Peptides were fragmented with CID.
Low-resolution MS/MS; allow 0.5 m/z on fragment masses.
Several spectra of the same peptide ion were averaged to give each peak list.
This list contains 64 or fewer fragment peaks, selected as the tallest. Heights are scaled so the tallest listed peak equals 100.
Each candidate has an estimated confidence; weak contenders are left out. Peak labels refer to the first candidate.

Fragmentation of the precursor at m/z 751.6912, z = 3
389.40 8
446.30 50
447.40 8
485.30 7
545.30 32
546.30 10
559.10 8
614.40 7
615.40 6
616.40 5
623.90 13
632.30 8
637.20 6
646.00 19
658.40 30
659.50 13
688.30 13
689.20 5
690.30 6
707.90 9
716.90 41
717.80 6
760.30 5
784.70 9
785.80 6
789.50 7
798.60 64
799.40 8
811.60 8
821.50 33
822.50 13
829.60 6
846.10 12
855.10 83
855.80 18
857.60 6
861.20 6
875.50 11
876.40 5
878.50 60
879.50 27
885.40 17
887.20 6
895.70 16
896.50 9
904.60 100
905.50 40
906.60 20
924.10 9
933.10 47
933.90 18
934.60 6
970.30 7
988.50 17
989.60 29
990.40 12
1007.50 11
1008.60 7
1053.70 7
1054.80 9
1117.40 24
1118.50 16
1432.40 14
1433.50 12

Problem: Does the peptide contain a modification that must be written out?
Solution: Yes: oxidation on M6.

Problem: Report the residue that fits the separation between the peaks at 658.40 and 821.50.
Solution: The spacing of 163.10 matches tyrosine (Y), whose residue mass is 163.06.

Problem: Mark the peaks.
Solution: y4 (446.30), y5 (545.30), y6 (658.40), y7 (821.50), y8 (878.50), y9 (1007.50), y14 2+ (811.60), y15 2+ (885.40), b5 (485.30), b6 (632.30), b7 (760.30), b8 (875.50), b9 (988.50), b10 (1117.40), b11 2+ (623.90), b12 2+ (688.30), b13 2+ (716.90), b14 2+ (798.60), b15 2+ (855.10), b16 2+ (904.60), b17 2+ (933.10), b13-H2O 2+ (707.90), b14-H2O 2+ (789.50), b15-H2O 2+ (846.10), b17-H2O 2+ (924.10), b18 2+ or y9-H2O (989.60), y4 M+1 (447.40), y5 M+1 (546.30), y6 M+1 (659.50), y7 M+1 (822.50), b8 M+1 (876.40), y8 M+1 (879.50), y9 M+1 (1008.60), b10 M+1 (1118.50)

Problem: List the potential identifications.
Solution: EGNALM(ox)QDLEEEGYLVGLEK [0.99]

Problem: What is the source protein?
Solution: Probable protein adenylyltransferase Fic (fic, P20605), residues 98 to 117.